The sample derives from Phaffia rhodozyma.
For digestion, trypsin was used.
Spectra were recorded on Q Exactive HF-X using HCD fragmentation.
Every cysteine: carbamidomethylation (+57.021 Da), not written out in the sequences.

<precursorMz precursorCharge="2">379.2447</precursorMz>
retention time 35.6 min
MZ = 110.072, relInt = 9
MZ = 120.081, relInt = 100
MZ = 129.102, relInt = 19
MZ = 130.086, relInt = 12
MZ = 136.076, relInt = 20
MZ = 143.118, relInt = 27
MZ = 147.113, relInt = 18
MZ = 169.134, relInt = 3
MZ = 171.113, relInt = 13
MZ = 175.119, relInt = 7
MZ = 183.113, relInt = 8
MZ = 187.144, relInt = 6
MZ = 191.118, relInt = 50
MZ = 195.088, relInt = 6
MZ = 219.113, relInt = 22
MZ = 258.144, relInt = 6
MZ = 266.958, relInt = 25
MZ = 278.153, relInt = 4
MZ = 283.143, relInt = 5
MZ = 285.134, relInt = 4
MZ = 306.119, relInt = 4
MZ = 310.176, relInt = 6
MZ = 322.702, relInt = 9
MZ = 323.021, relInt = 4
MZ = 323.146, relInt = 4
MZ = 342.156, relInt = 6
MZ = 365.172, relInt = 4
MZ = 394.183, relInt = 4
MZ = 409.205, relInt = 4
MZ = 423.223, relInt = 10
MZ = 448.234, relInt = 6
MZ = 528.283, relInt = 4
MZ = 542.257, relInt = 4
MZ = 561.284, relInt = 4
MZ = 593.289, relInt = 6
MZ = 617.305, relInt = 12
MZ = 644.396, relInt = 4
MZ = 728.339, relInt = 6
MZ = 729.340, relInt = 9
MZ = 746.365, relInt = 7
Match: LPVTISK 0.80
Measured neutral mass: 756.475 Da
Labelled peaks: {"y1": 147.113, "y6": 644.396, "y6^2": 322.702, "y1-H2O": 129.102, "y1-NH3": 130.086}